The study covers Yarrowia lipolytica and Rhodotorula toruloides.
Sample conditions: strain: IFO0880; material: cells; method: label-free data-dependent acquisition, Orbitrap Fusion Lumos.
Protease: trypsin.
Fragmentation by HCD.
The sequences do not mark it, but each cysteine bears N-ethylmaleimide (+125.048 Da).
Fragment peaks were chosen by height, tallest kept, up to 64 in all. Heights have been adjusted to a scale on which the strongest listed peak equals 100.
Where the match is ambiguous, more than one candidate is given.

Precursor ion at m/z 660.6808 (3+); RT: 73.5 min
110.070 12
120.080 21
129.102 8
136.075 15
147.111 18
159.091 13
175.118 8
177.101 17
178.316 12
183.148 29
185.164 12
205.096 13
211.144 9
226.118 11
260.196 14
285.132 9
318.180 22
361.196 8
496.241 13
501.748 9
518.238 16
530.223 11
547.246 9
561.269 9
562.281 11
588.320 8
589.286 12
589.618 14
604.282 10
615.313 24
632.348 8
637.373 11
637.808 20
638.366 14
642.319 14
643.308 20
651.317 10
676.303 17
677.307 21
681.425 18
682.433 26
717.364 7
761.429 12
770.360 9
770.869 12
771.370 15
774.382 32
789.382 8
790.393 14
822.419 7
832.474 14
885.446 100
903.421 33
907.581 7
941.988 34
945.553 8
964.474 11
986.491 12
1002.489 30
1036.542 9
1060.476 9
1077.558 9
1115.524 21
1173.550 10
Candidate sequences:
- PLSELNDHEIASLTAELK (very likely)
Molecular formula: C86H142N22O31; Calculated mass: 1979.0211 Da; Mass error: -0.3 ppm; Backbone bonds with an ion: 6 of 17; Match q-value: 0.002
Fragment assignments:
- y1, 147.111
- y2, 260.196
- y8, 832.474
- y9, 945.553
- y16 2+, 885.446
- y17 2+, 941.988
- b2, 211.144
- b9 2+, 518.238
- y1-H2O, 129.102
- a2, 183.148
- imm H, 110.070